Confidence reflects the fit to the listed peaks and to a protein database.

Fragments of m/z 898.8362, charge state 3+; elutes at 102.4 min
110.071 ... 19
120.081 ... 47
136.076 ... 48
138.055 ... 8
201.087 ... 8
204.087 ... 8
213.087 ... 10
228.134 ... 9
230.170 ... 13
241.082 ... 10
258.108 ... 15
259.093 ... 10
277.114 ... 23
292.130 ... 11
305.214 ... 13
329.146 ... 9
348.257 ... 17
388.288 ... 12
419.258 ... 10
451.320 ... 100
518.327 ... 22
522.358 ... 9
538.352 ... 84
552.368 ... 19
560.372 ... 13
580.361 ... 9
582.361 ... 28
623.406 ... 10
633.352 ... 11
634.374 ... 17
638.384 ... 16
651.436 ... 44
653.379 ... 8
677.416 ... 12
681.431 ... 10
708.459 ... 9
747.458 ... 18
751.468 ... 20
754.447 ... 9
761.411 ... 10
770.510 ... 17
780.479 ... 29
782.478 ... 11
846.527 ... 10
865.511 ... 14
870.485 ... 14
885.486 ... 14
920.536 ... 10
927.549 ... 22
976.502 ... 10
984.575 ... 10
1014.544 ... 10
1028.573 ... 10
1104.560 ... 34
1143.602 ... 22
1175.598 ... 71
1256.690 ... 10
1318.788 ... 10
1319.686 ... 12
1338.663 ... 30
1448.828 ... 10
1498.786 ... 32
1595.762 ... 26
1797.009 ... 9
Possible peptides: {"[TMTpro]-FSVINYDLNQVITTTVMK[TMTpro]": "confident"}
Modifications: a TMTpro tag on the N-terminus and a TMTpro tag on K18; Monoisotopic mass: 2693.4959 Da; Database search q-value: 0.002; Protein's organism: Rattus norvegicus; Neutral mass: 2693.487 Da; Residues the ladder does not order: F1-V3, N9-Q10, V11-I12
Assignments:
  451.320 y1
  582.361 y2
  681.431 y3
  782.478 y4
  984.575 y6
  638.384 b3
  751.468 b4
  865.511 b5
  1028.573 b6
  1143.602 b7
  1256.690 b8
  1498.786 b10
  120.081 immonium F
  136.076 immonium Y
  305.214 intact tag

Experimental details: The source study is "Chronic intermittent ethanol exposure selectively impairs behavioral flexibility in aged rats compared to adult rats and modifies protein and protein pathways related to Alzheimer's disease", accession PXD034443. In terms of species, the sample is from Rattus norvegicus. The sample: material: hippocampus; time: young adult (8 weeks old at start); tmt mix: ethanol gavage and water gavage rats; fraction: 19. Proteins were digested with trypsin. The peptides were measured on Q Exactive HF.